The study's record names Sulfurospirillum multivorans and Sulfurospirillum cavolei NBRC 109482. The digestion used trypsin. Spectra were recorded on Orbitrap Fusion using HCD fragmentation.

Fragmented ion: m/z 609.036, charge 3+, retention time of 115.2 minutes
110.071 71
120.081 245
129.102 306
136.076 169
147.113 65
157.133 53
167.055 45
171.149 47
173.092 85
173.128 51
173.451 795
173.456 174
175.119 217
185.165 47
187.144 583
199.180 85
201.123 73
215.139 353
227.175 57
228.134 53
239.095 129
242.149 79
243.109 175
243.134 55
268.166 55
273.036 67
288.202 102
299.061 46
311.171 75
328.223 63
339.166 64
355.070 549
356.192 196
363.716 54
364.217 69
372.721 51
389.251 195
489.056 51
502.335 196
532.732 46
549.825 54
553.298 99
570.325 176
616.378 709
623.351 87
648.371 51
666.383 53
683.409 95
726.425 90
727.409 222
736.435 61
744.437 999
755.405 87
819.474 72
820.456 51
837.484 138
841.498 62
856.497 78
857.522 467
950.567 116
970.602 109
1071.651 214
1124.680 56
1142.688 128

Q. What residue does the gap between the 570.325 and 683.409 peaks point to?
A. They sit 113.084 apart, and that matches leucine or isoleucine (L/I) (residue mass 113.084).

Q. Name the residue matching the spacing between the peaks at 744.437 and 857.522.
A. The gap is 113.085, which matches leucine or isoleucine (L/I), residue mass 113.084.

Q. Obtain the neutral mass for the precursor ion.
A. The calculation (m/z − 1.00728) × 3 returns 1824.086 Da.

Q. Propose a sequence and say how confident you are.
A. TLLNQIATLIQNLTLR, secure

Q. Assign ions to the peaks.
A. internal-AT (173.092); y1 (175.119); a2 (187.144); internal-LL-CO (199.180); b2 (215.139); internal-LL (227.175); internal-LN (228.134); internal-QI (242.149); internal-NQ (243.109); y2 (288.202); b3 (328.223); internal-LNQ (356.192); y6-H2O++ (363.716); y6++ (372.721); y3 (389.251); y4 (502.335); b5-NH3 (553.298); b5 (570.325); y5 (616.378); b6-NH3 (666.383); b6 (683.409); y6-H2O (726.425); y6-NH3 (727.409); b7-H2O (736.435); y6 (744.437); b8-H2O (837.484); y7 (857.522); b9-H2O (950.567); y8 (970.602); y9 (1071.651); y10-H2O (1124.680); y10 (1142.688)

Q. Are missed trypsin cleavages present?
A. Missed cleavages: none.